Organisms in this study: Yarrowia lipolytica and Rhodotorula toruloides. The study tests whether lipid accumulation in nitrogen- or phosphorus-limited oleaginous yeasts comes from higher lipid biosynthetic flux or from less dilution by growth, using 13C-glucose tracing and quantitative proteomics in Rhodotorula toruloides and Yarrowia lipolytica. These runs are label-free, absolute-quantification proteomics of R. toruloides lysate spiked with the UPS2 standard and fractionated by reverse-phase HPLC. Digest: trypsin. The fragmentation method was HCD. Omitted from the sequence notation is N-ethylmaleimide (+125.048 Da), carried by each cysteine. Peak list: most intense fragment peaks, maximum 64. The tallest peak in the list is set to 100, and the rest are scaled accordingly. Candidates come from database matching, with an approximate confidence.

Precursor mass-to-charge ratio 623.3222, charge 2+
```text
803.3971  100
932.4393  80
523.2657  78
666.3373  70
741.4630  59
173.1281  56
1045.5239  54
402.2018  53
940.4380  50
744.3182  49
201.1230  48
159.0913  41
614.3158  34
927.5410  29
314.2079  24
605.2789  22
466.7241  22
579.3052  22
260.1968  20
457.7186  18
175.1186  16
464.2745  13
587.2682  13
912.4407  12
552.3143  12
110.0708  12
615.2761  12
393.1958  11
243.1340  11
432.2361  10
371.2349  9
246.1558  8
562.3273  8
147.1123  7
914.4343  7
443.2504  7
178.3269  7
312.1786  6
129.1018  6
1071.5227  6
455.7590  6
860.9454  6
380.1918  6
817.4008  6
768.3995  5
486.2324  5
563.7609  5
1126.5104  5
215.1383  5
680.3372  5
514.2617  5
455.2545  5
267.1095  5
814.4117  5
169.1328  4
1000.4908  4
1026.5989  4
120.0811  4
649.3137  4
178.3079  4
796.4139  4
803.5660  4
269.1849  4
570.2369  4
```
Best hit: SLLEHSFWAR
Certainty: 99%
Elemental formula: C58H84N16O15 | Monoisotopic mass: 1244.6302 Da | Precursor mass error: -0.3 ppm | Matched intensity: 67% | Bond coverage: 8 of 9 | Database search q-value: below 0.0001 | Measured neutral mass: 1244.630 Da | Order taken from the database: S1-L2
Fragment ions: 110.0708: Imm-H, 120.0811: Imm-F, 159.0913: Imm-W, 173.1281: a2, 175.1186: y1, 201.1230: b2, 215.1383: int(LE-CO), 243.1340: int(LE), 246.1558: y2, 267.1095: int(EH), 314.2079: b3, 380.1918: int(LEH), 393.1958: y6-H2O^2, 402.2018: y6^2, 432.2361: y3, 443.2504: b4, 457.7186: y7-H2O^2, 466.7241: y7^2, 514.2617: y8-H2O^2, 523.2657: y8^2, 579.3052: y4, 614.3158: parent-H2O^2, 649.3137: y5-NH3, 666.3373: y5, 803.3971: y6, 814.4117: b7, 914.4343: y7-H2O, 932.4393: y7, 1000.4908: b8, 1045.5239: y8, 1071.5227: b9